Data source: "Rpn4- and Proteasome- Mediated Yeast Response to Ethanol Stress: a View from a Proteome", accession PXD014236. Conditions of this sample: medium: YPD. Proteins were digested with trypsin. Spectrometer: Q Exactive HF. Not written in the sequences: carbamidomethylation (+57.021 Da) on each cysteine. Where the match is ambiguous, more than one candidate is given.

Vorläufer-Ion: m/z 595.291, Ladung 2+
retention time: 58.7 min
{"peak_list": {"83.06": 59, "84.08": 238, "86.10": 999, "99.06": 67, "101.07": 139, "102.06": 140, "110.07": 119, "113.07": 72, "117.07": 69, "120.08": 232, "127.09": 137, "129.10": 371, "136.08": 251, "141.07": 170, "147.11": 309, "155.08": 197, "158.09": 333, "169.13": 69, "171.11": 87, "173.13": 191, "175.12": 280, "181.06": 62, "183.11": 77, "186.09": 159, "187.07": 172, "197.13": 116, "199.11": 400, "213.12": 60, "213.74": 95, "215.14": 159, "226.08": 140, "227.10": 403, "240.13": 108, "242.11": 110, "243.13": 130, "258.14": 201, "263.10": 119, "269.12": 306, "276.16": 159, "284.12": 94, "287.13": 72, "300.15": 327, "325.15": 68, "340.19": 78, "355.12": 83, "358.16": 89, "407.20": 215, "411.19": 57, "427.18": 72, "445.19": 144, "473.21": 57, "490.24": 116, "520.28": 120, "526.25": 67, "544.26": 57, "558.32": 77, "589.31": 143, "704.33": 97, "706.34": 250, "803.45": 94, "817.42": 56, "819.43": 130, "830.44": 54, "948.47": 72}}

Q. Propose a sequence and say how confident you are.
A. SGPELGELMEK (99%)

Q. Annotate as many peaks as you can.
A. imm K-NH3 at 84.08, imm L/I at 86.10, imm E at 102.06, a(2) at 117.07, y(1)-H2O at 129.10, y(1) at 147.11, b(3) at 242.11, y(2)-H2O at 258.14, y(2) at 276.16, int GPE at 284.12, int ELG at 300.15, int PEL at 340.19, y(3) at 407.20, y(4) at 520.28, int PELGE at 526.25, y(6) at 706.34, y(7) at 819.43, y(8) at 948.47